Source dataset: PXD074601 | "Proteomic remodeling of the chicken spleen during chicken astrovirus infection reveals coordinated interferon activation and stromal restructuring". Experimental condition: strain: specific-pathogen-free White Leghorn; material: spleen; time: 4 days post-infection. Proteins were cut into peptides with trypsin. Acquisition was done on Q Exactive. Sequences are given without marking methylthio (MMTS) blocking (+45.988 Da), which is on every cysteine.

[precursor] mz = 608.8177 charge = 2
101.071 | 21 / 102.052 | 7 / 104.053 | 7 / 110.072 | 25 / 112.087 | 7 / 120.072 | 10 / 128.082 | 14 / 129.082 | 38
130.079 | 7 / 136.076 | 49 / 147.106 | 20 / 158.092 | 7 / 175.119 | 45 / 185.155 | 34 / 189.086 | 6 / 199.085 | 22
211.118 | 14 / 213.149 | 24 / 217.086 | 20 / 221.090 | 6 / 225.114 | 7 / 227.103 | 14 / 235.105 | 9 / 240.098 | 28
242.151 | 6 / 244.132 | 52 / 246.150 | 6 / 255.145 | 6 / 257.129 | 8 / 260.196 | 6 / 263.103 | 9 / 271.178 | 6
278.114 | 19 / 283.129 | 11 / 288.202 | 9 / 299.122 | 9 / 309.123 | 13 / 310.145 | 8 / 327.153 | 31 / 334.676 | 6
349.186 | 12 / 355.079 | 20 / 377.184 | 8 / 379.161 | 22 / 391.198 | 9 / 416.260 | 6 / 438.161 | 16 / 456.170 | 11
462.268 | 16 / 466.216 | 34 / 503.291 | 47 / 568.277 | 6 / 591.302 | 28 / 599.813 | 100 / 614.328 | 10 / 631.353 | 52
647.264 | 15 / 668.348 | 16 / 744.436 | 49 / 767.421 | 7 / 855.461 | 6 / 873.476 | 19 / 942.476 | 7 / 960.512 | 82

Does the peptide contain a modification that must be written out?
Nope.

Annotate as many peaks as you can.
175.119 → y1 +R
288.202 → y2 +I
416.260 → y3 +Q
503.291 → y4 +S
631.353 → y5 +Q
744.436 → y6 +L
873.476 → y7 +E
960.512 → y8 +S
257.129 → b2 +QQ
158.092 → y1-NH3
271.178 → y2-NH3
614.328 → y5-NH3
855.461 → y7-H2O
240.098 → b2-NH3
456.170 → b4-NH3
568.277 → b5-H2O
101.071 → a1
599.813 → parent-H2O^2+
242.151 → internal LQ
112.087 → immonium R-NH3

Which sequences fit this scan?
QQSELQSQIR 99%

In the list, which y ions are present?
y1, y2, y3, y4, y5, y6, y7 and y8.

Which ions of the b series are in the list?
b2.

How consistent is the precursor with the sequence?
Against the calculated m/z of 608.8177, the error is +0.1 ppm.